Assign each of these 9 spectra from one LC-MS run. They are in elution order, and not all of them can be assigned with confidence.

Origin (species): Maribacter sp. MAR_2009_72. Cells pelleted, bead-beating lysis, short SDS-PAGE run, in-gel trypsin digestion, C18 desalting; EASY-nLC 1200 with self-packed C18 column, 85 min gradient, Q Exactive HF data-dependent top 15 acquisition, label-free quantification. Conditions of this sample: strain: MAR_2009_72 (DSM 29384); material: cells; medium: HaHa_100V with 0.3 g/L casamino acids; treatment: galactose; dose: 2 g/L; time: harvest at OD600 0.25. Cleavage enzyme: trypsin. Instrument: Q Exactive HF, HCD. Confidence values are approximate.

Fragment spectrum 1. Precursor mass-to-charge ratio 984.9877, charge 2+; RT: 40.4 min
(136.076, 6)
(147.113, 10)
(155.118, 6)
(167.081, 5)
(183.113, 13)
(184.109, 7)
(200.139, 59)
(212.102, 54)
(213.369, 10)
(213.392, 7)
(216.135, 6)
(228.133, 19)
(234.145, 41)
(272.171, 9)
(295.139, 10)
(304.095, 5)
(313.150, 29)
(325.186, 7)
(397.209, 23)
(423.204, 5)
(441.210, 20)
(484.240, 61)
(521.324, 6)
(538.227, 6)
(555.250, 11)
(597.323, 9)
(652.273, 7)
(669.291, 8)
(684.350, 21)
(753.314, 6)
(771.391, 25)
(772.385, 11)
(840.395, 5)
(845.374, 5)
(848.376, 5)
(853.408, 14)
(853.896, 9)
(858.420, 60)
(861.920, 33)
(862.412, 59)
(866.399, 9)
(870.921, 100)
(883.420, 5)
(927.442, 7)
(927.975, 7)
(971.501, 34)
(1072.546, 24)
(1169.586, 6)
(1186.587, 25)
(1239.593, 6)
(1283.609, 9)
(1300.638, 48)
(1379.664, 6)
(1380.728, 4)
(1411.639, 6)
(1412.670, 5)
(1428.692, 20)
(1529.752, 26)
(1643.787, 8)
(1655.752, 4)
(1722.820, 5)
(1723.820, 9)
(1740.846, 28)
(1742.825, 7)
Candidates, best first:
  NLPNTQNNTLSSSISYSK as its M+1 isotope (99%)
Peak labels: y1 147.113; y2 234.145; y3 397.209; y4 484.240; y5 597.323; y6 684.350; y7 771.391; y8 858.420; y9 971.501; y10 1072.546; y11 1186.587; y12 1300.638; y13 1428.692; y14 1529.752; y15 1643.787; y16 1740.846; y16^2 870.921; b2 228.133; b3 325.186; y2-18 216.135; y12-17 1283.609; y16-18 1722.820; y16-17 1723.820; y16-18^2 861.920; y16-17^2 862.412; a2 200.139; internal PN-28 184.109; internal PN 212.102; internal PNT-18 295.139; internal PNT 313.150; internal PNTQ 441.210; internal PNTQN 555.250; internal PNTQNN 669.291; Y immonium 136.076

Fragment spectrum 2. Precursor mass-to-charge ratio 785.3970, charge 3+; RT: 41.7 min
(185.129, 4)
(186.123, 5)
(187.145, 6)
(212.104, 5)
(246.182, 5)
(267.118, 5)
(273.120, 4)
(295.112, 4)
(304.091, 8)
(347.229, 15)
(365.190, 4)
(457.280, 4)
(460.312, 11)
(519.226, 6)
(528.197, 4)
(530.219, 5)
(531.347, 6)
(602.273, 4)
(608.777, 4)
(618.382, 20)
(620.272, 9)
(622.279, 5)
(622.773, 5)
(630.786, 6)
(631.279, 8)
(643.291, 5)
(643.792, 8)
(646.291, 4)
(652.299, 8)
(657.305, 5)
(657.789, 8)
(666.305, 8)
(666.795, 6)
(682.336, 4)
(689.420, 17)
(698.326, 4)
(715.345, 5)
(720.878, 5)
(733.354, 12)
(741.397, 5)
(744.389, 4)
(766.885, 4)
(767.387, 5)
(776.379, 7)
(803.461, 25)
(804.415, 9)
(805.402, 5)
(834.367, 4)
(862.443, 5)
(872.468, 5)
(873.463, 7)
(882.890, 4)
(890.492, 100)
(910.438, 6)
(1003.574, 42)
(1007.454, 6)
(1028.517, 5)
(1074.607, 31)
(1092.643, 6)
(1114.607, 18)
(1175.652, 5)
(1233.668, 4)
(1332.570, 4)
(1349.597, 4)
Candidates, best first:
  GKDM[+15.9949]ATIASDNGTAISNASALTVK as its M+2 isotope (95%)
Peak labels: y2 246.182; y3 347.229; y4 460.312; y5 531.347; y6 618.382; y7 689.420; y8 803.461; y9 890.492; y10 1003.574; y11 1074.607; y12 1175.652; b2 186.123; b5 519.226; b6 620.272; b7 733.354; b14 1349.597; y9-17 873.463; b7-18 715.345; b13-18^2 630.786; b13-17^2 631.279; b14-17 1332.570; b14-18^2 666.305; b14-17^2 666.795; internal IA 185.129; internal NGT 273.120

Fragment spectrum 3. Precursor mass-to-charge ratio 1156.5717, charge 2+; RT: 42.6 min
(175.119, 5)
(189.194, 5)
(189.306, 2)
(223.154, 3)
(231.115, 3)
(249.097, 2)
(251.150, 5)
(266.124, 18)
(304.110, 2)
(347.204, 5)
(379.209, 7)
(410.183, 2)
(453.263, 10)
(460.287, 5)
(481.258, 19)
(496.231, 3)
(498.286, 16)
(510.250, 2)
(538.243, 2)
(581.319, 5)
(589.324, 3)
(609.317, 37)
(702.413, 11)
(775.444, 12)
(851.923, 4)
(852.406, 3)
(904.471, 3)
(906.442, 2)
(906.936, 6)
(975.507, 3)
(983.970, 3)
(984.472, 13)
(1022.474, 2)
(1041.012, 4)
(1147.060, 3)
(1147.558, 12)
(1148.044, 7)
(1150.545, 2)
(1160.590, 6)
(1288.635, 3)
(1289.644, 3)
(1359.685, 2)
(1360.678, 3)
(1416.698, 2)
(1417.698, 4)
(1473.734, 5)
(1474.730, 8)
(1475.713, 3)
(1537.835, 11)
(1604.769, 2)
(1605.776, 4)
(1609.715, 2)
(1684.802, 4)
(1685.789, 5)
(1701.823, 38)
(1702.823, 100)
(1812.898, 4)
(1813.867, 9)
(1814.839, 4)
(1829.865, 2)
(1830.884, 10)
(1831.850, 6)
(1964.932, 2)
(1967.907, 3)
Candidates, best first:
  VMIHQPMGGAQGQASDIEITAR as its M+2 isotope (98%)
Peak labels: y1 175.119; y3 347.204; y4 460.287; y5 589.324; y6 702.413; y8 904.471; y9 975.507; y11 1160.590; y12 1288.635; y13 1359.685; y14 1416.698; y15 1473.734; y16 1604.769; y17 1701.823; y18 1829.865; y19^2 983.970; b2 231.115; b4 481.258; b5 609.317; b10 1022.474; b11 1150.545; y17-17 1684.802; y18-18^2 906.442; y18-17^2 906.936; b17-18^2 852.406; a4 453.263; a5 581.319; precursor-17^2 1147.060; internal IHQ 379.209; internal MIHQ 510.250; y19^2 iso1 984.472; precursor-17^2 iso1 1147.558; y12 iso1 1289.644; y13 iso1 1360.678; y14 iso1 1417.698; y15 iso1 1474.730; y16 iso1 1605.776; y17 iso1 1702.823

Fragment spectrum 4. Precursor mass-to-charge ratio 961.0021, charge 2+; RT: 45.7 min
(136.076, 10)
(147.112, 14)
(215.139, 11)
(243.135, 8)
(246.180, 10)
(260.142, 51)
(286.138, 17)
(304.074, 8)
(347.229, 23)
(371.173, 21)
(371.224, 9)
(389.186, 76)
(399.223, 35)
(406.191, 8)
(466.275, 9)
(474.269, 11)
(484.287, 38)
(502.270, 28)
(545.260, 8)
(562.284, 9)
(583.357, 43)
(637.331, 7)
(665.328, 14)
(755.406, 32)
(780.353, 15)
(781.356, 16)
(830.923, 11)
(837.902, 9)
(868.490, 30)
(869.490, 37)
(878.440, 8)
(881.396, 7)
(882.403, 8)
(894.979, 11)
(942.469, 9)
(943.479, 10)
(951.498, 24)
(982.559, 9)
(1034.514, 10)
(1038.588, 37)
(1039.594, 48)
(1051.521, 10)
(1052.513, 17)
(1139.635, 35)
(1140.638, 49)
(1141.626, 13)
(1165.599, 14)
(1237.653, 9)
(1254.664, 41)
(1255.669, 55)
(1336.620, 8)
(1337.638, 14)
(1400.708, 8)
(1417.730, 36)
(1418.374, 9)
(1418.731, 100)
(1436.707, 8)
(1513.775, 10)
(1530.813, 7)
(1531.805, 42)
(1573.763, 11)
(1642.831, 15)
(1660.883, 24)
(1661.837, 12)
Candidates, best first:
  MKEIYDTGIIGDVHTVK as its M+2 isotope (99%)
Peak labels: y1 147.112; y2 246.180; y3 347.229; y4 484.287; y5 583.357; y7 755.406; y8 868.490; y10 1038.588; y11 1139.635; y12 1254.664; y13 1417.730; y14 1530.813; b2 260.142; b3 389.186; b4 502.270; b5 665.328; b6 780.353; b7 881.396; b9 1051.521; b12 1336.620; y4-18 466.275; y12-17 1237.653; y13-17 1400.708; y14-17 1513.775; y15-17 1642.831; b3-18 371.173; b16-17^2 878.440; precursor-17^2 951.498; internal EI-28 215.139; internal EI 243.135; internal IGD 286.138; internal IIGD 399.223; Y immonium 136.076; b6 iso1 781.356; y8 iso1 869.490; b7 iso1 882.403; y10 iso1 1039.594; y11 iso1 1140.638; y12 iso1 1255.669; y13 iso1 1418.731; y14 iso1 1531.805

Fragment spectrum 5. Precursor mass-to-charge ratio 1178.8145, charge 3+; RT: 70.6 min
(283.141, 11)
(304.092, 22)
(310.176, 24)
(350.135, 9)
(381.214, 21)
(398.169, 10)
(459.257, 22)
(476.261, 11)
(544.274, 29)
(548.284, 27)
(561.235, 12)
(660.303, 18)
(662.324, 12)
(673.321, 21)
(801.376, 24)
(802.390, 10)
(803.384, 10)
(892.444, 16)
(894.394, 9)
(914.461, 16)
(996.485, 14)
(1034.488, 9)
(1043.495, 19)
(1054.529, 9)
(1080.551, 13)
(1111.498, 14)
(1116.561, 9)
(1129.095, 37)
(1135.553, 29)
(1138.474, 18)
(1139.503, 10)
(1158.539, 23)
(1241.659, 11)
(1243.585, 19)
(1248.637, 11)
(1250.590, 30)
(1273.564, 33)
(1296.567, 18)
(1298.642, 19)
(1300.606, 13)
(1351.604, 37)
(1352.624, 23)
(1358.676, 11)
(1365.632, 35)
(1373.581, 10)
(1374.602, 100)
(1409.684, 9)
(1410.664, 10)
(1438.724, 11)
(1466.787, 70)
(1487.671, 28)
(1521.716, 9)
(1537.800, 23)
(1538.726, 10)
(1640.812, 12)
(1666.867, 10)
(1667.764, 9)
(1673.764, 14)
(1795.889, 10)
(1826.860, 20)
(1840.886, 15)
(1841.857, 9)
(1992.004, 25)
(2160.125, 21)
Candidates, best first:
  GSYGEMGNDQVSFDSN[+0.9840]GDGEITDDELQEYAYK (65%)
  GSYGEMGN[+0.9840]DQVSFDSNGDGEITDDELQEYAYK (15%)
Peak labels under the best match: y2 310.176; y3 381.214; y4 544.274; y5 673.321; y6 801.376; y7 914.461; y8 1043.495; y9 1158.539; y10 1273.564; y11 1374.602; y12 1487.671; y14 1673.764; internal YGE 350.135; internal YAY 398.169

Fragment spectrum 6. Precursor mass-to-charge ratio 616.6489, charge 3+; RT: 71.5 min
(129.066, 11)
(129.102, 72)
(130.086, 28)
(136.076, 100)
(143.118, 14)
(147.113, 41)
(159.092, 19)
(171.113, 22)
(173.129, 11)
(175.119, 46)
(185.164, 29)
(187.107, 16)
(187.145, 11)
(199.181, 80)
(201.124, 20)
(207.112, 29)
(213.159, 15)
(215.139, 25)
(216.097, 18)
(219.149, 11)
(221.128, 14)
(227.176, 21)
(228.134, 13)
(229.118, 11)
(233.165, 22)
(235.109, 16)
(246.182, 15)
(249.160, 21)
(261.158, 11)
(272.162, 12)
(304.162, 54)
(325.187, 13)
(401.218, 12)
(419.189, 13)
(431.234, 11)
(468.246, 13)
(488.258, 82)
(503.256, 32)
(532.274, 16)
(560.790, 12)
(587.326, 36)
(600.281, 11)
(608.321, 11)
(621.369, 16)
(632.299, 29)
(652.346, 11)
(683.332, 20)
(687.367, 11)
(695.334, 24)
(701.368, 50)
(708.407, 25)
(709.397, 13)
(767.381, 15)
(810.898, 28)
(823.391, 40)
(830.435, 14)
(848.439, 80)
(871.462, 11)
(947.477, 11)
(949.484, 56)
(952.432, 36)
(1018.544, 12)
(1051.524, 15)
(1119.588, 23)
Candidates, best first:
  LISFDEDEKTYFLVK as its M+1 isotope (60%)
Peak labels: y1 147.113; y2 246.182; y12^2 767.381; y13^2 810.898; b2 227.176; y1-18 129.102; y1-17 130.086; a2 199.181; Y immonium 136.076

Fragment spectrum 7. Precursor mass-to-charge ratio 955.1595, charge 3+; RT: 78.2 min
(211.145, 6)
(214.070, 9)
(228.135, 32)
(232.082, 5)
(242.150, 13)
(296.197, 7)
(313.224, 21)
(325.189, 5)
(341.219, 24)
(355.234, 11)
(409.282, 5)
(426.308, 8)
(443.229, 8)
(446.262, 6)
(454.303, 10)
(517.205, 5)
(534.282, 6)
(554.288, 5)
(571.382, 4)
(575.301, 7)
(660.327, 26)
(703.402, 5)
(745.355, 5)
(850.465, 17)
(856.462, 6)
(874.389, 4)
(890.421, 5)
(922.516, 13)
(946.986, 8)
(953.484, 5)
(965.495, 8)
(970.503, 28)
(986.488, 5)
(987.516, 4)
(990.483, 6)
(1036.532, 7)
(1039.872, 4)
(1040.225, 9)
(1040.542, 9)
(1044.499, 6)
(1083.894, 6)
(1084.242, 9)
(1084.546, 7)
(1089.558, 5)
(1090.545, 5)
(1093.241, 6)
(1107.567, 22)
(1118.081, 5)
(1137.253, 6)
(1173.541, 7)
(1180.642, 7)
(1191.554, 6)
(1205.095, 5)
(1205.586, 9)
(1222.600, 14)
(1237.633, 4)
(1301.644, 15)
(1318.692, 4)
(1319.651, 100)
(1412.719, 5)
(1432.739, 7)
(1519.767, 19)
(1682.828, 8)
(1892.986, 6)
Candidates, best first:
  VGALIMDGVNPLYSLPN[+0.9840]AADFKEGLEK as its M+1 isotope (90%)
Peak labels: y4 446.262; y5 575.301; y6 703.402; y7 850.465; y8 965.495; y9 1036.532; y10 1107.567; y10^2 554.288; y11 1222.600; y12 1319.651; y12^2 660.327; y13 1432.739; y14 1519.767; y15 1682.828; y17^2 946.986; y22^2 1205.095; b3 228.135; b4 341.219; b5 454.303; b9 856.462; b10 970.503; b12 1180.642; y10-18 1089.558; y10-17 1090.545; y12-18 1301.644; b10-17 953.484; b14-18 1412.719; a4 313.224; a5 426.308; internal PL 211.145; internal GAL 242.150; internal NPL 325.189; internal GALI 355.234; y22^2 iso1 1205.586

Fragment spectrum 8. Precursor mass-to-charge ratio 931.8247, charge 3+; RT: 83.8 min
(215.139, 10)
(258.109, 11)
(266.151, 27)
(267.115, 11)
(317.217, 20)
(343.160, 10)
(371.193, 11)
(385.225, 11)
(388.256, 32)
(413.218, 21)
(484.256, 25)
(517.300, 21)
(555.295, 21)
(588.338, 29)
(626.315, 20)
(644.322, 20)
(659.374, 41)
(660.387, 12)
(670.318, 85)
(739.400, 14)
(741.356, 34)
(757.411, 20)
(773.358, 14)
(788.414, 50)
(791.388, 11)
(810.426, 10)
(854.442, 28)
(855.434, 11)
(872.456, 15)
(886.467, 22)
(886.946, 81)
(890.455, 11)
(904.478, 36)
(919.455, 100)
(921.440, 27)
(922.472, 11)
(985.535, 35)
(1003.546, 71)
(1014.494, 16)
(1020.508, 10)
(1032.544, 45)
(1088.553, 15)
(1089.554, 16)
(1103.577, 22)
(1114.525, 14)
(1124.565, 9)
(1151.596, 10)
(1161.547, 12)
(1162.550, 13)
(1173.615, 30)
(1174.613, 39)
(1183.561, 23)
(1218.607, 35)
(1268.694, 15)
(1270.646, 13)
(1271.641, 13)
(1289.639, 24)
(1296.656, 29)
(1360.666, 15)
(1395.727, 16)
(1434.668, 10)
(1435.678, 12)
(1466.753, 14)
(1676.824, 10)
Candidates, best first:
  VGADTSIIFVP[+15.9949]PAFAADAIMEAAEAGIK as its M+2 isotope (45%)
  VGADTSIIFVPP[+15.9949]AFAADAIMEAAEAGIK as its M+2 isotope (45%)
Peak labels under the best match: y3 317.217; y4 388.256; y5 517.300; y6 588.338; y7 659.374; y8 788.414; y9 919.455; y10 1032.544; y11 1103.577; y12 1218.607; y13 1289.639; y14 1360.666; y23^2 1174.613; y25^3 855.434; b4 343.160; b7 644.322; b8 757.411; b9 904.478; b10 1003.546; y13-18 1271.641; b7-18 626.315; b8-18 739.400; b9-18 886.467; b10-18 985.535; internal AAD 258.109; internal ADAI 371.193

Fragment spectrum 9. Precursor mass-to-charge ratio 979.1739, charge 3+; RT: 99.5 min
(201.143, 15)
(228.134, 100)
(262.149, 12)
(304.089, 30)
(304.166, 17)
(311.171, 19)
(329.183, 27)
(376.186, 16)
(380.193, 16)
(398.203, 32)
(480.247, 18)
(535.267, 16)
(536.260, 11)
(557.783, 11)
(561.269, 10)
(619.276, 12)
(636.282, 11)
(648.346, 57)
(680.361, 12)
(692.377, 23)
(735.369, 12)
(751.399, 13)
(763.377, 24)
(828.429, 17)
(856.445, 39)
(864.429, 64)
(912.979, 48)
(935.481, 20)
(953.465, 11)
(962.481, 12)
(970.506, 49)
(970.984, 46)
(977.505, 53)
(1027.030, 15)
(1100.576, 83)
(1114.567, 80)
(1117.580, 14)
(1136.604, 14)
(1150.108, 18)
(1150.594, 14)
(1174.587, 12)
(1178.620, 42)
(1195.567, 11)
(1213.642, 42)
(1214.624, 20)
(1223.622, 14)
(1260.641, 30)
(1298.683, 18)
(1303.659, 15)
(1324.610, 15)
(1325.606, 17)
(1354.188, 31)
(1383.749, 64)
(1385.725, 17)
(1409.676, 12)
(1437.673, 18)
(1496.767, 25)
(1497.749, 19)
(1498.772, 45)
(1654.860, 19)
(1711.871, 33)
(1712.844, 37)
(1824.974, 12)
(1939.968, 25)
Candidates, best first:
  NITSYGVFIDLGGVDGLVHITDLSWSR as its M+1 isotope (99%)
Peak labels: y2 262.149; y4 535.267; y5 648.346; y6 763.377; y7 864.429; y8 977.505; y9 1114.567; y9^2 557.783; y10 1213.642; y12 1383.749; y12^2 692.377; y13 1498.772; y15 1654.860; y16 1711.871; y16^2 856.445; y17 1824.974; y17^2 912.979; y18 1939.968; y18^2 970.506; y19^2 1027.030; y20^2 1100.576; y21^2 1150.108; y22^2 1178.620; y24^2 1303.659; y25^2 1354.188; b2 228.134; b3 329.183; b7 735.369; b11 1223.622; y8-18^2 480.247; b3-18 311.171; b4-18 398.203; b5-18 561.269; b6-17 619.276; b19-17^2 970.984; internal GVF 304.166; internal FID 376.186